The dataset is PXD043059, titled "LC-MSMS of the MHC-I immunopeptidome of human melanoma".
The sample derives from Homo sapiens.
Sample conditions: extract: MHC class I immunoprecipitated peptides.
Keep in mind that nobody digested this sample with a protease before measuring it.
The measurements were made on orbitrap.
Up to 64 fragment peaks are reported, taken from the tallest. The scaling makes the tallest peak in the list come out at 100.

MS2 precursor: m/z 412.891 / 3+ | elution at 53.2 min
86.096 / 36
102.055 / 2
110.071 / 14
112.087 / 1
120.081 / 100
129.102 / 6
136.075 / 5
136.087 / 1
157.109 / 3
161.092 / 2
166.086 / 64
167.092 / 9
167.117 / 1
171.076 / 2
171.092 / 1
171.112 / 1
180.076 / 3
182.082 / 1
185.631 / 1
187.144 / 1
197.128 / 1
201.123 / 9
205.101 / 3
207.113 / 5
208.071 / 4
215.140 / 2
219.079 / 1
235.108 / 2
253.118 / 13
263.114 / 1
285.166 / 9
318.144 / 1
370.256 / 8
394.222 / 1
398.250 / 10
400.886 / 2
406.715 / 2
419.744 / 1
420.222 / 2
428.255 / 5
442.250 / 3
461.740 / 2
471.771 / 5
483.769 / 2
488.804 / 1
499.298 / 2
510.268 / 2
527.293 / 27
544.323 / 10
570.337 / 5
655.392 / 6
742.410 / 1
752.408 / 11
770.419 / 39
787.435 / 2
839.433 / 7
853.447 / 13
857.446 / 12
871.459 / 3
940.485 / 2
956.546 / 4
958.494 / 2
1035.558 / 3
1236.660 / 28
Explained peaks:
166.086: y(1)
253.118: y(2)
285.166: b(2)
398.250: b(3)
527.293: b(4)
655.392: b(5)
770.419: b(6)
442.250: b(7)(2+)
235.108: y(2)-H2O
510.268: b(4)-NH3
752.408: b(6)-H2O
483.769: b(8)-H2O(2+)
370.256: a(3)
499.298: a(4)
1236.660: precursor
187.144: int IT-CO
197.128: int IT-H2O
215.140: int IT
86.096: imm(L/I)
102.055: imm(E)
112.087: imm(R-NH3)
120.081: imm(F)
Suggested sequence: RQIEKDITSF
Conf.: very high
Modified residues: none | Chemical formula: C54H89N15O18 | Backbone bonds with an ion: 8 of 9 | Protein's organism: Homo sapiens | Precursor neutral mass: 1235.651 Da | Residues whose order the peaks leave open: R1-Q2